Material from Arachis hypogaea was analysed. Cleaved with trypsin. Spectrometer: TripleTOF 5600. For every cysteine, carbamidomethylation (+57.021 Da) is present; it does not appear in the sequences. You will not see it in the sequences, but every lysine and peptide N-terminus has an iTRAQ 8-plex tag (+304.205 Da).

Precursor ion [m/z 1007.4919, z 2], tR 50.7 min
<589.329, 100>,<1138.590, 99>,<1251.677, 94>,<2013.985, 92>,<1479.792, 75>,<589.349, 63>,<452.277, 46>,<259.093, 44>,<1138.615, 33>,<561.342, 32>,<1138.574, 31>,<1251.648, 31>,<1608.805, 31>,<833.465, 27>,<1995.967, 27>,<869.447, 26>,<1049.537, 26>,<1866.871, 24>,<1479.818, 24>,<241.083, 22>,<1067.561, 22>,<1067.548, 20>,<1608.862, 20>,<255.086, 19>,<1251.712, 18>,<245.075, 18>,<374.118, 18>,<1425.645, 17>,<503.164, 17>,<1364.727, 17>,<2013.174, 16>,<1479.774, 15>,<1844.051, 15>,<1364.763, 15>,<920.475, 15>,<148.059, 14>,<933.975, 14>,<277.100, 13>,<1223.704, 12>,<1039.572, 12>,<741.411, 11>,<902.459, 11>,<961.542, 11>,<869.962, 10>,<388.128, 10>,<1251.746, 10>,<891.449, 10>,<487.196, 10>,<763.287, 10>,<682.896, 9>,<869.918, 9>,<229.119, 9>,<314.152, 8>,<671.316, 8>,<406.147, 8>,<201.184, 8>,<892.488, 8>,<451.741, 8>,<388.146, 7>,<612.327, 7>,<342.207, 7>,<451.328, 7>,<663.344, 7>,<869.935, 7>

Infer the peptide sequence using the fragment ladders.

Given a precursor m/z of 1007.4919 and a charge of 2+, the neutral mass equals 2012.969 Da.

y ions in order from the C-terminus, measured from water plus a proton (19.018):
y1 148.059: +129.041 = E
y2 277.100: +129.041 = E
y3 406.147: +129.047 = E
y ion 763.287: +357.140 = an unresolved gap
y ion 1425.645: +662.358 = an unresolved gap
From the last y ion to the whole peptide (MH+): 588.33 = perhaps F + H, after taking off the terminal +304.21 (order unknown)

b ladder, starting at 1.007 for a proton, read from the N-terminus:
b1 452.277: +451.270 = F with the terminal +304.21
b2 589.349: +137.072 = H
b4 833.465: +244.116 = perhaps F + P, or L/I + M (order unknown)
b6 1067.561: +234.096 = perhaps A + Y, or F + S, or H + P (order unknown)
b7 1138.590: +71.029 = A
b8 1251.677: +113.087 = L/I
b9 1364.763: +113.086 = L/I
b10 1479.792: +115.029 = D

b 1479.792 plus y 406.147 differs from the neutral mass plus two protons by 129.04 = E

So far the sequence reads FH<244.116><234.096>ALLDEEEE, with masses in place of the unread parts. L is written for L/I.

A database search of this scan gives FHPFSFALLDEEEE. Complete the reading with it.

The gap of 244.116 is PF, calculated 244.121.
The gap of 234.096 is SF, calculated 234.100.
Its calculated mass is 2012.967 Da, and the precursor gives 2012.969.

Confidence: 0.99
Annotation: 148.059 (y1), 229.119 (internal LD), 245.075 (internal DE), 259.093 (y2-H2O), 277.100 (y2), 374.118 (internal DEE), 388.128 (y3-H2O), 406.147 (y3), 452.277 (b1), 503.164 (internal DEEE), 561.342 (a2), 589.349 (b2), 682.896 (b9++), 763.287 (y6), 833.465 (b4), 869.447 (b12++), 920.475 (b5), 933.975 (b13++), 1039.572 (a6), 1049.537 (b6-H2O), 1067.561 (b6), 1138.590 (b7), 1251.677 (b8), 1364.763 (b9), 1425.645 (y12), 1479.792 (b10), 1608.862 (b11), 2013.985 (prec)